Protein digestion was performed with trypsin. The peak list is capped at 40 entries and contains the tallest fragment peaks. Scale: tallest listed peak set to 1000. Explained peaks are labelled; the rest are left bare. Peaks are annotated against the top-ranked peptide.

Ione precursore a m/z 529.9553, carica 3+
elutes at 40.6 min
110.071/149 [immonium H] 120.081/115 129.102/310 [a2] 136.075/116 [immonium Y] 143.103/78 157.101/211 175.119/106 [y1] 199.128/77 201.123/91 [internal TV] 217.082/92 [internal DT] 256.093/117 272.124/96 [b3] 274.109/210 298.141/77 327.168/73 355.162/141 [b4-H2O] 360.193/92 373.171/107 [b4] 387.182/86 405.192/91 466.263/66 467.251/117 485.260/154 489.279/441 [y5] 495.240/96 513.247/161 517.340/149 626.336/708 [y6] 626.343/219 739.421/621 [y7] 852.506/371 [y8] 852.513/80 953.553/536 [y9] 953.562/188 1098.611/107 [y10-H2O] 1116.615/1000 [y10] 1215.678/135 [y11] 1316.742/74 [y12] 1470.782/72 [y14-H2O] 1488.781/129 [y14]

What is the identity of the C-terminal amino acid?
Arginine, i.e. R.

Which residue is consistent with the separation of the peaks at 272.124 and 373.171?
gap=101.047; residue=threonine (T); residue mass=101.048

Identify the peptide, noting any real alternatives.
VGDTVYTLLHGASVR (confidence 0.99)